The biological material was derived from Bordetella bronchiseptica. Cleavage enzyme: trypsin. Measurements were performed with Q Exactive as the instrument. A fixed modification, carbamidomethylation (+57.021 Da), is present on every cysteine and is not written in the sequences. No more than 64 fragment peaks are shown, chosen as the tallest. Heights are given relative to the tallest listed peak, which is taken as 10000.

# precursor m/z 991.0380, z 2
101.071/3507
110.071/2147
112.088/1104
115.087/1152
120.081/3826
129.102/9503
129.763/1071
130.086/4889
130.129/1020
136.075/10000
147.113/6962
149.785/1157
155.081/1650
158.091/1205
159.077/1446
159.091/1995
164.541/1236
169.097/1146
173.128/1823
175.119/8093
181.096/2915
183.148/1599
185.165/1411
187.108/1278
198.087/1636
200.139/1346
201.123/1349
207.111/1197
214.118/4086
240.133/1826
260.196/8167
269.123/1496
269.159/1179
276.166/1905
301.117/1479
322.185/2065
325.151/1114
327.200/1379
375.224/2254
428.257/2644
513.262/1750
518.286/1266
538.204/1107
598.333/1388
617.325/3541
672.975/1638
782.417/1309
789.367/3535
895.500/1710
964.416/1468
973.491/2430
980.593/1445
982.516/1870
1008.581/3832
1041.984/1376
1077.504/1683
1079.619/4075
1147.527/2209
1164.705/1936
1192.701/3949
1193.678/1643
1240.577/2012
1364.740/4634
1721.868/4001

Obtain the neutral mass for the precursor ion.
Computed: 1980.061 Da. Method: (m/z − 1.00728) × 2.

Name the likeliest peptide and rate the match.
LSARPEQIIAIGDGANDLK
Confidence in the match: confident, 99%
Other possibilities: none in contention

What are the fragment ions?
101.071 imm(Q); 112.088 imm(R-NH3); 129.102 y1-H2O; 130.086 y1-NH3; 147.113 y1; 173.128 a2; 201.123 b2; 260.196 y2; 375.224 y3; 428.257 b4; 617.325 y6; 782.417 b7; 789.367 y8; 895.500 b8; 973.491 y10; 980.593 a9; 982.516 precursor-NH3 2+; 1008.581 b9; 1079.619 b10; 1164.705 a11; 1192.701 b11; 1364.740 b13; 1721.868 b17

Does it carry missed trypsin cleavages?
Missed sites: 0.

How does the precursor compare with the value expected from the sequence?
Against the calculated m/z of 991.0393, the error is -1.3 ppm.

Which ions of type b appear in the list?
b2, b4, b7, b8, b9, b10, b11, b13 and b17.